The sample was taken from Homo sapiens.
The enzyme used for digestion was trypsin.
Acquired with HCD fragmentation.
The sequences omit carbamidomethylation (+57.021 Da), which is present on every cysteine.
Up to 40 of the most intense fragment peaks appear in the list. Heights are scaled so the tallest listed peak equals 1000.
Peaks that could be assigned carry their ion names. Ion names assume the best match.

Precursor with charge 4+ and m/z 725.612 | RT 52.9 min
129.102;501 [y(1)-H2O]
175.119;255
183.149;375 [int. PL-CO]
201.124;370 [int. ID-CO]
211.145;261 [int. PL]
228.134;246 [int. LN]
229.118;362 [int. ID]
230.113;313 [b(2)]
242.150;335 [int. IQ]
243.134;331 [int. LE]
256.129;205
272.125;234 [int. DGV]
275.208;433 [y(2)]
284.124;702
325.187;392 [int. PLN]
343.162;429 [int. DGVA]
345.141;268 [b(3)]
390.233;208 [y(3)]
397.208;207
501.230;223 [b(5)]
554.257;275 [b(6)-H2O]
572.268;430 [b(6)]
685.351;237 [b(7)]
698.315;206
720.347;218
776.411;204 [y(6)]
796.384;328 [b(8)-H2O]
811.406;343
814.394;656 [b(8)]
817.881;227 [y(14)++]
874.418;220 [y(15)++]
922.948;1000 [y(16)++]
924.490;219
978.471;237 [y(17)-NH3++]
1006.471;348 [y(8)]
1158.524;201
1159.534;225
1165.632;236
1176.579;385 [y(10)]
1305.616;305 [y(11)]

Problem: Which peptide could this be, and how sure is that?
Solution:
1. TQDGVALEIQPLNSQEGIDN[+0.9840]EEKDKK | near certain